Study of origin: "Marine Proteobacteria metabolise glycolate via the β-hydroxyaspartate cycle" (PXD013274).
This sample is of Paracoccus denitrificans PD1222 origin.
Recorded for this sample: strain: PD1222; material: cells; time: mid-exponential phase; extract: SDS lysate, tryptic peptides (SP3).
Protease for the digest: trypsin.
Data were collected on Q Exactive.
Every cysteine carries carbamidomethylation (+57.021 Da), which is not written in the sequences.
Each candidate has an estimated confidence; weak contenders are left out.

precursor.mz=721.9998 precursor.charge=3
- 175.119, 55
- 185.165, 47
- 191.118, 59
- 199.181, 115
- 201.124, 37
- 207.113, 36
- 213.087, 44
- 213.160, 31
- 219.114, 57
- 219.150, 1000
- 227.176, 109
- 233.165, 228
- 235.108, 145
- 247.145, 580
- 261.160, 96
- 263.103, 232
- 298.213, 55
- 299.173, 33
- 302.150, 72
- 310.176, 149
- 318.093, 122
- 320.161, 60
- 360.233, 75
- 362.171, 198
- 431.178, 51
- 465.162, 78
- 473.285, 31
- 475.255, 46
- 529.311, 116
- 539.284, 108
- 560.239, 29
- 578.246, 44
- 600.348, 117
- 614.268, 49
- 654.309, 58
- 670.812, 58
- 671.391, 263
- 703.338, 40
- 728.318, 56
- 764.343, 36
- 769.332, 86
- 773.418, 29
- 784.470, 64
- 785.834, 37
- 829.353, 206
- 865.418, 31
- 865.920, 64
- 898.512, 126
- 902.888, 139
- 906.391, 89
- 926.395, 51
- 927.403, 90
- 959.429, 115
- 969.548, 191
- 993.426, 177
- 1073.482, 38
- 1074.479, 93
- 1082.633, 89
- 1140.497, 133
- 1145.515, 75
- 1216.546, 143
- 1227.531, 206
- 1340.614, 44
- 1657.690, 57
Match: FVLFSDDLSFSHDDTQYK (very high)
Chemical formula: C99H138N22O33
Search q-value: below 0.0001
From protein: Uncharacterized protein (Pden_0910, A1B0H7)
Position in protein: 137-154
Protein's organism: Paracoccus denitrificans
Stretches of unproven order: F1-V2, T15-Q16, Y17-K18
Annotated peaks:
185.165  internal VL-CO
201.124  internal LS
207.113  internal FS-CO
213.160  internal VL
219.150  a2
233.165  internal LF-CO
235.108  internal FS
247.145  b2
261.160  internal LF
310.176  y2
318.093  internal SDD
360.233  b3
431.178  internal SDDL
465.162  internal FSDD
539.284  y4
614.268  y10++
654.309  y5
670.812  y11++
728.318  y12++
769.332  y6
785.834  y13++
829.353  y14++
902.888  y15++
906.391  y7
959.429  y16++
993.426  y8
1140.497  y9
1227.531  y10
1340.614  y11
1657.690  y14